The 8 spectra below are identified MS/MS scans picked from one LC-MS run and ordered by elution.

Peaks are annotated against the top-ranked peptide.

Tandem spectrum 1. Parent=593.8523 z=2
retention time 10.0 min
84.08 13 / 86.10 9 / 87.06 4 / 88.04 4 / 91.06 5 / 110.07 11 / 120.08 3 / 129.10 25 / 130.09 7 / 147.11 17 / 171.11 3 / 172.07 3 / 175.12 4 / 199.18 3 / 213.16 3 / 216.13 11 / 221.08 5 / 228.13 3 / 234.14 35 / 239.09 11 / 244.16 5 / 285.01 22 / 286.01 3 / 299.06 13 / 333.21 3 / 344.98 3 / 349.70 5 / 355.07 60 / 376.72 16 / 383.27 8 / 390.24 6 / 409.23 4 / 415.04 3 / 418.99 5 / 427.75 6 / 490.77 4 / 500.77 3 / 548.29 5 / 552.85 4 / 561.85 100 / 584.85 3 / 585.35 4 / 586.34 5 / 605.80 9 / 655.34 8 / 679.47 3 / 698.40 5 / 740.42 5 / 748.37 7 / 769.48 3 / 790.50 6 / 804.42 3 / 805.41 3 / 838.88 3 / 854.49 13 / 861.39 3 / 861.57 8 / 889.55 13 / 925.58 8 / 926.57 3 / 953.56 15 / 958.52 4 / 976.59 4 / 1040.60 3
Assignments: immonium K-NH3 (84.08); immonium L/I (86.10); y1-H2O (129.10); y1-NH3 (130.09); y1 (147.11); a2 (199.18); y2-H2O (216.13); y2 (234.14); y3 (333.21); b6++ (349.70); b3 (383.27); y4 (390.24); b8++ (427.75); p-CH4SO++ (561.85); p-H2O++ (584.85); p-H2O++ M+1 (585.35); b6 (698.40); b8-CH4SO (790.50); y8 (804.42); b8 (854.49); b9 (953.56); b10-CH4SO (976.59); b10 (1040.60)
Peptide: LLRPAM[Oxidation]VGVSK 99%

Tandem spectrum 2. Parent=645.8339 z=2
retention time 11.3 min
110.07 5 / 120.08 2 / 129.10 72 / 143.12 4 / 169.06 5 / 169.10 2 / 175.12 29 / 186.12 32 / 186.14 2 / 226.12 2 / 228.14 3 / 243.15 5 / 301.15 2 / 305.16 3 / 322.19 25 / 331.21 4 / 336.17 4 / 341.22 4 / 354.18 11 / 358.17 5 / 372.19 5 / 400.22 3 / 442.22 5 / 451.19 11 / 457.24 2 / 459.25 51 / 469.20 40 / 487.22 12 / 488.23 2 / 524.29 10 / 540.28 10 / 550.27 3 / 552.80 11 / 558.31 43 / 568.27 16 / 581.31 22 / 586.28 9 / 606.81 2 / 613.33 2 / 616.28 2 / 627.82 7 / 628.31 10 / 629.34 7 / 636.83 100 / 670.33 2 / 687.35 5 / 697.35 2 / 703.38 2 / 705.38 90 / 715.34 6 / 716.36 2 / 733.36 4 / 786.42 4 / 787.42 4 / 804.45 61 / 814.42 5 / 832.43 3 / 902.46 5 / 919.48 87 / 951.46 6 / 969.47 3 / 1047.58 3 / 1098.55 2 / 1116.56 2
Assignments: immonium H (110.07); immonium F (120.08); b2-H2O (169.06); y1 (175.12); internal-GK (186.12); internal-GGK (243.15); internal-GKD (301.15); y2-NH3 (305.16); y2 (322.19); b4-H2O (354.18); b7-H2O++ (358.17); b4 (372.19); internal-GKDV (400.22); y3-NH3 (442.22); y3 (459.25); b5-H2O (469.20); b5 (487.22); y8++ (524.29); b10-NH3++ (550.27); y9++ (552.80); y4 (558.31); b6-H2O (568.27); y10++ (581.31); b6 (586.28); p-H2O++ (636.83); y5 (705.38); b7-H2O (715.34); b7 (733.36); y6-NH3 (787.42); y6 (804.45); b8 (832.43); y7-NH3 (902.46); y7 (919.48); b9-H2O (951.46); y8 (1047.58)
Peptide: EGGKDVFVHFR 99%

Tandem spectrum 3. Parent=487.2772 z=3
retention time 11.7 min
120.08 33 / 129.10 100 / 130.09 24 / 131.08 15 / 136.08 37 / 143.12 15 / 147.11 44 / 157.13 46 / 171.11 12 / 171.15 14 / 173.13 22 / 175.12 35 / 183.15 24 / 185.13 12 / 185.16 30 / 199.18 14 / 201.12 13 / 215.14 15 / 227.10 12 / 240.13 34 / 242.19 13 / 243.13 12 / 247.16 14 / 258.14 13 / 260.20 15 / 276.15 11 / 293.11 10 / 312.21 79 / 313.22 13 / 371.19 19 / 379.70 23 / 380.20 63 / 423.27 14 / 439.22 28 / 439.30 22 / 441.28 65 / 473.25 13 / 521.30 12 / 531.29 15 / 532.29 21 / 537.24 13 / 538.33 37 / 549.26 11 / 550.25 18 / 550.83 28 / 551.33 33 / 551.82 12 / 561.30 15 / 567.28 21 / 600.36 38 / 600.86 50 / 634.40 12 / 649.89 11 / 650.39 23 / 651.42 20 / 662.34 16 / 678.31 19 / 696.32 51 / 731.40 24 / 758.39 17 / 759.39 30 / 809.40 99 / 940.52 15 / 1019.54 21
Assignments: y1-H2O (129.10); y1-NH3 (130.09); immonium Y (136.08); y1 (147.11); a2 (157.13); b2 (185.13); y2-H2O (258.14); y2 (276.15); b3 (313.22); internal-IEQ (371.19); b4-H2O (423.27); y3 (439.22); b4 (441.28); b5-NH3 (521.30); b5 (538.33); y4-H2O (549.26); y4-NH3 (550.25); y4 (567.28); b6-NH3 (634.40); b6 (651.42); y5-H2O (678.31); y5 (696.32); y6 (809.40); y8 (1019.54)
Peptide: ALKQPIIEQYEK 99%

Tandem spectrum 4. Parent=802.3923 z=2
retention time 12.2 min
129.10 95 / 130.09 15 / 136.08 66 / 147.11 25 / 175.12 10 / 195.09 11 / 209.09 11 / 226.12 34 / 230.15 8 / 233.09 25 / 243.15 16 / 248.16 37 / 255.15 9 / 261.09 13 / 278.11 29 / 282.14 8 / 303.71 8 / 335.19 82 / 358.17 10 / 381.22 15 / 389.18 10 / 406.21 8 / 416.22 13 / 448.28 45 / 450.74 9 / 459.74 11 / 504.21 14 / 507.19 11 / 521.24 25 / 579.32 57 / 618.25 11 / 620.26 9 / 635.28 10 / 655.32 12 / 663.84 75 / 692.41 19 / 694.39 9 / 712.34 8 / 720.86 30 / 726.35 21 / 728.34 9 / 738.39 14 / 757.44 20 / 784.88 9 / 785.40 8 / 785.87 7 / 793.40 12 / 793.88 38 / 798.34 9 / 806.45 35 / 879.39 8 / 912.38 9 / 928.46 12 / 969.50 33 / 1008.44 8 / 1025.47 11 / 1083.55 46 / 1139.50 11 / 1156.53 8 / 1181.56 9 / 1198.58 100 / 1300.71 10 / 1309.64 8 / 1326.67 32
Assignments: y1-H2O (129.10); y1-NH3 (130.09); immonium Y (136.08); y1 (147.11); y2-H2O (230.15); internal-NK (243.15); y2 (248.16); b2-NH3 (261.09); b2 (278.11); y3 (335.19); internal-NKD (358.17); b3-NH3 (389.18); b3 (406.21); y4 (448.28); b4-NH3 (504.21); b4 (521.24); y5 (579.32); b5-NH3 (618.25); b5 (635.28); y11-NH3++ (655.32); y11++ (663.84); y6 (692.41); y12-NH3++ (712.34); y12++ (720.86); p-NH3++ (793.88); b6 (798.34); y7 (806.45); b7 (912.38); y8 (969.50); b8-NH3 (1008.44); b8 (1025.47); y9 (1083.55); y10-NH3 (1181.56); y10 (1198.58); y11-NH3 (1309.64); y11 (1326.67)
Peptide: YNKDNYNIMLSTK 99%

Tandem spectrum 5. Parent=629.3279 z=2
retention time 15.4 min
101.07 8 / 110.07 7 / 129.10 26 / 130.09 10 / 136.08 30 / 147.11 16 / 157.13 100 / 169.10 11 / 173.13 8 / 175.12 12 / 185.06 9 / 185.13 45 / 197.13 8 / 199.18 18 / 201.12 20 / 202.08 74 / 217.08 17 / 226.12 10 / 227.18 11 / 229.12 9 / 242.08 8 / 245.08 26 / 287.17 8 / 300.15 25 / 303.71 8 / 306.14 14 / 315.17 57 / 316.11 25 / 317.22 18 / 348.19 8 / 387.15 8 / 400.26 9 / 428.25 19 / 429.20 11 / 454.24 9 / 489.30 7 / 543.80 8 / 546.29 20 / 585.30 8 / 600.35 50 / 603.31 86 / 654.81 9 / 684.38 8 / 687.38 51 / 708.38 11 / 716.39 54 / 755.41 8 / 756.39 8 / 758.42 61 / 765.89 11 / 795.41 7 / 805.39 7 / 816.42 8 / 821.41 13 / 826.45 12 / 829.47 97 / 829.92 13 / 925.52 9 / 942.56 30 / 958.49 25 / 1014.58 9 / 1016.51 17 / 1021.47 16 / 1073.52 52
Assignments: y1-H2O (129.10); y1-NH3 (130.09); y1 (147.11); a2 (157.13); b2 (185.13); internal-LD-CO (201.12); internal-DE-CO (217.08); internal-LD (229.12); internal-DE (245.08); b3 (300.15); internal-DEA (316.11); y3 (317.22); internal-DEAA (387.15); b4 (429.20); y11-NH3++ (585.30); y5 (600.35); y6 (687.38); y7 (758.42); y8 (829.47); y9 (958.49); y10 (1073.52)
Peptide: ALDEAASPWGIK 99%

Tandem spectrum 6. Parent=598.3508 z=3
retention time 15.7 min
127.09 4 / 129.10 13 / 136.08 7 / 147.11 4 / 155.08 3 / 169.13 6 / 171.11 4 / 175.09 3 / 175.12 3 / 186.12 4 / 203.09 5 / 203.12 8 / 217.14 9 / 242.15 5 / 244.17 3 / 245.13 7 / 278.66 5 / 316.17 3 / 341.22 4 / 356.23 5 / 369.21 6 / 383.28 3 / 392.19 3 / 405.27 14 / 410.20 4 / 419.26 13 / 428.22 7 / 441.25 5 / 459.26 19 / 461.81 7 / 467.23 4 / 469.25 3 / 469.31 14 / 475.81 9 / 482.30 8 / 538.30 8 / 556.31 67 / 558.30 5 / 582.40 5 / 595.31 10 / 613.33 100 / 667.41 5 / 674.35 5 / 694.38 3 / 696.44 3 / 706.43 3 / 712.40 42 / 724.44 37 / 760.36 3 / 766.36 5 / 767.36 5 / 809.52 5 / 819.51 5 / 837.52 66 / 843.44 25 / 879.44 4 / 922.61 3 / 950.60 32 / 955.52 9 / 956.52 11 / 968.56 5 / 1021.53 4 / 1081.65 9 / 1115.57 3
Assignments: internal-GP-CO (127.09); y1-H2O (129.10); y1 (147.11); internal-GP (155.08); b2 (171.11); y2-H2O (186.12); internal-LM-CO (217.14); internal-LM (245.13); y6++ (278.66); b4 (356.23); internal-IPTG (369.21); internal-PPGTG (410.20); b9++ (419.26); y5-H2O (441.25); y5 (459.26); b5 (469.31); b10++ (475.81); internal-PTGIL (482.30); y6-H2O (538.30); y6 (556.31); y7-H2O (595.31); y7 (613.33); b7 (667.41); a8 (696.44); b8-H2O (706.43); y8 (712.40); b8 (724.44); a9 (809.52); b9-H2O (819.51); b9 (837.52); y9 (843.44); a10 (922.61); b10 (950.60); y10 (956.52); b11 (1081.65)
Peptide: LGGKIPTGILMVGPPGTGK 99%

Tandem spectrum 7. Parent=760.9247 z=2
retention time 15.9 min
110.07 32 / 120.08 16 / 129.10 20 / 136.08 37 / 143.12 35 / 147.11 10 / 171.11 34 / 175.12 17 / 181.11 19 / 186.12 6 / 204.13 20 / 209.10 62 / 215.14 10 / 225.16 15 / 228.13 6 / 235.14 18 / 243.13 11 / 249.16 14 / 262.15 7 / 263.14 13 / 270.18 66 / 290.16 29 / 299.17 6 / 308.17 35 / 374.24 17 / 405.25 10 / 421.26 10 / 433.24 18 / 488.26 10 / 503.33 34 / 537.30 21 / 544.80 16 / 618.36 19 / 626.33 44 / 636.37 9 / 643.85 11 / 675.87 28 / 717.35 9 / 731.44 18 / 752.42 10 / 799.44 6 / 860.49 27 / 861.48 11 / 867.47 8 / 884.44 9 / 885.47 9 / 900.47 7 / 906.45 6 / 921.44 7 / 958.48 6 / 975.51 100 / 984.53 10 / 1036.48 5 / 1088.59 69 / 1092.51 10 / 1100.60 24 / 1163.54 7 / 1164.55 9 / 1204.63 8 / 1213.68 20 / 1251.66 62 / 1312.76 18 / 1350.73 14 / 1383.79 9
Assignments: immonium H (110.07); y1-H2O (129.10); immonium Y (136.08); y1 (147.11); a2 (181.11); y2-H2O (186.12); y2 (204.13); b2 (209.10); internal-GIG (228.13); b3-H2O (290.16); b3 (308.17); y4 (374.24); b4 (421.26); y5 (537.30); y6 (636.37); p-NH3++ (752.42); y7 (799.44); b8-H2O (867.47); b8 (885.47); y8 (900.47); b9 (984.53); y10 (1100.60); b11 (1204.63); y11 (1213.68); y12 (1312.76); y13 (1383.79)
Peptide: HAVISLTYVYGIGK 99%
Likely also present: GIVYIDEIDKISR/2 at m/z 760.92, with b2 (171.11); y1 (175.12); y2 (262.15); b3 (270.18); b4 (433.24); y4 (503.33); y5 (618.36); y6 (731.44); y8 (975.51); y9 (1088.59); y10 (1251.66); y11 (1350.73)

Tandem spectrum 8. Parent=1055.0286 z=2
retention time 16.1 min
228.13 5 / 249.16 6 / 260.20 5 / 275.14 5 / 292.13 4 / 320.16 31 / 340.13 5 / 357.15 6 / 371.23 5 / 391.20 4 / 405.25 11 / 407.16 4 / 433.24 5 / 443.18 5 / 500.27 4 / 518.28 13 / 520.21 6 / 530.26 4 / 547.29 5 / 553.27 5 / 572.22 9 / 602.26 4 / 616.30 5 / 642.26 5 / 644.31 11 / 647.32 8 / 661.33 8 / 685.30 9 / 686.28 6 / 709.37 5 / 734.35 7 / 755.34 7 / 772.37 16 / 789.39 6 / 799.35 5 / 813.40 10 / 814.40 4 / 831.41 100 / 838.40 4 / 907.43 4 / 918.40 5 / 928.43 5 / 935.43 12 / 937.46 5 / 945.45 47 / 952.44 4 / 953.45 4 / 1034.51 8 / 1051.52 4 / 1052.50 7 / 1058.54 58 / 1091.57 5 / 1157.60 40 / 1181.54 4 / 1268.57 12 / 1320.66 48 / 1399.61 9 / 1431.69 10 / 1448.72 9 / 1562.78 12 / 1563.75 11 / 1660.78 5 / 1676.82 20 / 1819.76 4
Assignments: internal-IN (228.13); y2 (260.20); internal-QY (292.13); b3 (320.16); internal-NNQ (357.15); y3-H2O (371.23); internal-YIN (391.20); a4 (405.25); b4 (433.24); internal-PSEE (443.18); y4-H2O (500.27); y4 (518.28); internal-NNQY (520.21); b5-NH3 (530.26); b5 (547.29); internal-PSEEE (572.22); b6-NH3 (644.31); y5 (647.32); b6 (661.33); internal-PSEEEL (685.30); y6 (734.35); b7-NH3 (772.37); b7 (789.39); y7-H2O (813.40); y7 (831.41); y8-NH3 (928.43); b8-NH3 (935.43); y8 (945.45); b8 (952.44); b8 M+1 (953.45); b9 (1051.52); y9 (1058.54); y10 (1157.60); y11 (1320.66); y12-NH3 (1431.69); y12 (1448.72); y13 (1562.78); y14 (1676.82)
Peptide: VGYINNQYVLNPSEEELK 99%

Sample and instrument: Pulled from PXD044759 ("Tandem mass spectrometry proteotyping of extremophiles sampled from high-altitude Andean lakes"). Cells grown in liquid culture; proteins loaded on SP3 beads, reduced, alkylated and trypsin-digested; peptides analysed by shotgun LC-MS/MS on a Q Exactive HF. Experimental condition: organism: unclassified Chromatiaceae bacterium; strain: isolate SS13; material: cells. Proteins were digested with trypsin. The mass spectrometer used for acquisition was Q Exactive HF.